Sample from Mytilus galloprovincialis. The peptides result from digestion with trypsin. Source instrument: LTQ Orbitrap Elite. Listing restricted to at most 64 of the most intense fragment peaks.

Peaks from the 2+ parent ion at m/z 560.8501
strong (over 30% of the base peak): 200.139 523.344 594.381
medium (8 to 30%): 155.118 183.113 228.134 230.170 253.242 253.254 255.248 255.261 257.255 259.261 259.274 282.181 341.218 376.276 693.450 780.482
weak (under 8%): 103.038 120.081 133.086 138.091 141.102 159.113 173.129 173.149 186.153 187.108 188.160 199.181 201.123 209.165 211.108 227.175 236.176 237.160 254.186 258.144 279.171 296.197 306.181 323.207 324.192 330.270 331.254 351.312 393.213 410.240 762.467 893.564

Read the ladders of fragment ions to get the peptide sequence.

The 2+ precursor ion, m/z 560.8501, has neutral mass 1119.686 Da.

y fragments, read from the C-terminus, starting with one water and one proton (19.018):
y1 376.276: +357.258 = K(+229.16)
y2 523.344: +147.068 = F
y3 594.381: +71.037 = A
y4 693.450: +99.069 = V
y5 780.482: +87.032 = S
y6 893.564: +113.082 = L/I
Subtracting the last y ion from MH+: 227.13 = perhaps A + R, or L/I + N, or Q + V (order unknown)

b series, N-terminal residue first, counted from a proton (1.007):
b2 228.134: +227.127 = perhaps A + R, or L/I + N, or Q + V (order unknown)
b3 341.218: +113.084 = L/I

That gives <gap 227.127>LSVAFK(tmt); these steps do not settle the rest. Any L could be I.

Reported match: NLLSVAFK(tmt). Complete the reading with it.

227.127: NL, 227.127 by calculation
Total: 1119.685 Da calculated, 1119.686 Da from the precursor.

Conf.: 99%
What each peak is:
- 376.276: y1 +K(tmt)
- 523.344: y2 +F
- 594.381: y3 +A
- 693.450: y4 +V
- 780.482: y5 +S
- 893.564: y6 +L
- 228.134: b2 +NL
- 341.218: b3 +L
- 762.467: y5-H2O
- 211.108: b2-NH3
- 323.207: b3-H2O
- 324.192: b3-NH3
- 410.240: b4-H2O
- 200.139: a2
- 159.113: int(SV-CO)
- 173.129: int(LS-CO)
- 183.113: int(LS-H2O)
- 187.108: int(SV)
- 199.181: int(LL-CO)
- 201.123: int(LS)
- 227.175: int(LL)
- 258.144: int(SVA)
- 120.081: immonium F
- 230.170: cleaved tag